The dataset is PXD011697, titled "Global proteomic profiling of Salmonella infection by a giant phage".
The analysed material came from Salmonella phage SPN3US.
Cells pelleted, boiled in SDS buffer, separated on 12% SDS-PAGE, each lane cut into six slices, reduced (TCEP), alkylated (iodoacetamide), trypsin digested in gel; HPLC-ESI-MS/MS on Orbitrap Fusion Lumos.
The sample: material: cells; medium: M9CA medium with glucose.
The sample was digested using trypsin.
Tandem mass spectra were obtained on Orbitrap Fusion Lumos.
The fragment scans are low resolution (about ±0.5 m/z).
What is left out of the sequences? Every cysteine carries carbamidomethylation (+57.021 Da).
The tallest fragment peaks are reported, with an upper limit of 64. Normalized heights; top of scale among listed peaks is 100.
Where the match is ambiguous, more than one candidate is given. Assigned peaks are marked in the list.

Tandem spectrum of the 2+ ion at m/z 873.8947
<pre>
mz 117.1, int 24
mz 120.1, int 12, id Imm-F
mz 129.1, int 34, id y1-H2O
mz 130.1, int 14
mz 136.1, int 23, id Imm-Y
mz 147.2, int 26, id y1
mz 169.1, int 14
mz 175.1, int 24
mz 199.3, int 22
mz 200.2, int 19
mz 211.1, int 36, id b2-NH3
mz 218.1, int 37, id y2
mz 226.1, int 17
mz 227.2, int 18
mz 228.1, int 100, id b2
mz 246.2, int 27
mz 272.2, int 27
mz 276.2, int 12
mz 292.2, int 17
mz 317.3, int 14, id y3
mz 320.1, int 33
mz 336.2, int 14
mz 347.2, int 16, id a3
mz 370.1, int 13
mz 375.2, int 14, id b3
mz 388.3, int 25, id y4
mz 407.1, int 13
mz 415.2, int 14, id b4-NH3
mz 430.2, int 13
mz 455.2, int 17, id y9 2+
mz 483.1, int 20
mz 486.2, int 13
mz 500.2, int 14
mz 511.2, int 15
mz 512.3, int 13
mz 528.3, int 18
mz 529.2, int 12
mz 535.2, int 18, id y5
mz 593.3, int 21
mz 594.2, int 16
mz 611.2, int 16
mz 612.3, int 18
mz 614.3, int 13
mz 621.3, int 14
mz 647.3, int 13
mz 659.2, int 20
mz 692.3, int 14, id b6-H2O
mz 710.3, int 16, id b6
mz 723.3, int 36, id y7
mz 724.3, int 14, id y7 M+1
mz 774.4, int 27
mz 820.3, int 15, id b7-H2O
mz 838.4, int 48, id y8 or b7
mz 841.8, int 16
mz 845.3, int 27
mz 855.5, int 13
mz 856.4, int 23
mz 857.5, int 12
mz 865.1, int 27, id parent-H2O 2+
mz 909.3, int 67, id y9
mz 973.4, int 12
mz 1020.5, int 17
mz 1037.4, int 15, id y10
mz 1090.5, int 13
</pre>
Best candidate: VQFGDYQAN[Deamidated]GMM[Oxidation]AVAK, probability 85%; VQFGDYQAN[Deamidated]GM[Oxidation]MAVAK, probability 15%
Elemental formula: C75H115N19O25S2
Theoretical neutral mass: 1745.7753 Da
Mass error: -0.3 ppm
Intensity explained: 47%